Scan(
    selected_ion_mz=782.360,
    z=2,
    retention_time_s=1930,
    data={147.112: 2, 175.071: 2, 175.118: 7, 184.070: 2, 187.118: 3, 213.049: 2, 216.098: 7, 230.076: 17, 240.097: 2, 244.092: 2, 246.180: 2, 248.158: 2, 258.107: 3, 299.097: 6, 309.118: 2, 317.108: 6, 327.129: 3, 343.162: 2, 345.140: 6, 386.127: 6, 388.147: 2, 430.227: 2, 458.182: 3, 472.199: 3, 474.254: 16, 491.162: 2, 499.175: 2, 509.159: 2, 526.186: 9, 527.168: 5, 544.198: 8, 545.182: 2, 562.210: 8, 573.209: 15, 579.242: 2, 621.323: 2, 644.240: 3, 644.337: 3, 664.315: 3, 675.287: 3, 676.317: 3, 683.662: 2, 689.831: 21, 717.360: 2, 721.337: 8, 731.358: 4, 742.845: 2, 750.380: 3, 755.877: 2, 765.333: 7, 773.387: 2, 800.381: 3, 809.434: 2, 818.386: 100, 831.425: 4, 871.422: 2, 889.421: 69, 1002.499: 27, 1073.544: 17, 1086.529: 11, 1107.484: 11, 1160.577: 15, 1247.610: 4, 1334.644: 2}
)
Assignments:
mz,ion
147.112,y1
246.180,y2
664.315,y6
721.337,y7
818.386,y8
889.421,y9
1002.499,y10
1073.544,y11
1160.577,y12
1247.610,y13
1334.644,y14
230.076,b2
317.108,b3
562.210,b6
675.287,b7
800.381,y8-H2O
871.422,y9-H2O
213.049,b2-NH3
299.097,b3-H2O
386.127,b4-H2O
544.198,b6-H2O
545.182,b6-NH3
175.071,int. SS
343.162,int. PGST
573.209,int. PGSTDD
Interpretation: NDSSSAIAPGSTDDVK (confidence 99%)
Intensity explained: 66%
Bonds covered: 11 of 15
Observed mass: 1562.705 Da

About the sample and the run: Derived from Arabidopsis thaliana. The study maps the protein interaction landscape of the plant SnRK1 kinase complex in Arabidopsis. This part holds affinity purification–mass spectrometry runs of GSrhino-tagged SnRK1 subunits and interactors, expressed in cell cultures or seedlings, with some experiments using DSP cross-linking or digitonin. Enzymatic digestion was performed using trypsin.